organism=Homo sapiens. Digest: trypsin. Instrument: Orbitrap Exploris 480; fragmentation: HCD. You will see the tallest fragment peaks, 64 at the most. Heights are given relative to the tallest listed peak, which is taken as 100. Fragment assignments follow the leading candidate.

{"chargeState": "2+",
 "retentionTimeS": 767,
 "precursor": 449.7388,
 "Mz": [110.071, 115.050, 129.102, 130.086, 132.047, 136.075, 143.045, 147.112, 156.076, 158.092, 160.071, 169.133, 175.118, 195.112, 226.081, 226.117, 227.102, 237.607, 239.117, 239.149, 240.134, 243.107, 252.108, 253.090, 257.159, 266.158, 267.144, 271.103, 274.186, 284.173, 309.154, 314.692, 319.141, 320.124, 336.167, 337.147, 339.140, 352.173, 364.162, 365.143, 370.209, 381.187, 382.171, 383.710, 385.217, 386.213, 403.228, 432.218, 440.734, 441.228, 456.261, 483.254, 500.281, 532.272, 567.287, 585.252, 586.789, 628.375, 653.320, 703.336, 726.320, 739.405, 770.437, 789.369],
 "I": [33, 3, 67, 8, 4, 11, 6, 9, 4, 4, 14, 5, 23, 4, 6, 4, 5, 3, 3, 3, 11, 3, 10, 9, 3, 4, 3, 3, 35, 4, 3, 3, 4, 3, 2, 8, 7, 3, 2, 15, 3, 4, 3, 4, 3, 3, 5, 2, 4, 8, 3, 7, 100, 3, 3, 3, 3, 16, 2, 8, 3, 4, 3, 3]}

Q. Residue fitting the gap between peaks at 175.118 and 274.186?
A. Between the peaks lies a gap of 99.068, matching valine (V), for which the residue mass is 99.068.

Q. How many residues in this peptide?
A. Its length is 8 residues.

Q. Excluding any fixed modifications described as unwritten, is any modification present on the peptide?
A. The answer is no.

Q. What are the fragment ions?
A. y1-17 158.092, y1 175.118, b2-17 226.081, b2 243.107, y2-17 257.159, y2 274.186, b4-18 381.187, b4-17 382.171, y7-18^2+ 383.710, y3-18 385.217, y3 403.228, precursor-18^2+ 440.734, precursor-17^2+ 441.228, y4-17 483.254, y4 500.281

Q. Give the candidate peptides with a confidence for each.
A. NQVGPEVR, 98%

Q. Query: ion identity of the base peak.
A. What appears at m/z 500.281 is y4, namely the last 4 residues (PEVR), charge 1+.

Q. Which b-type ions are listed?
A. b2.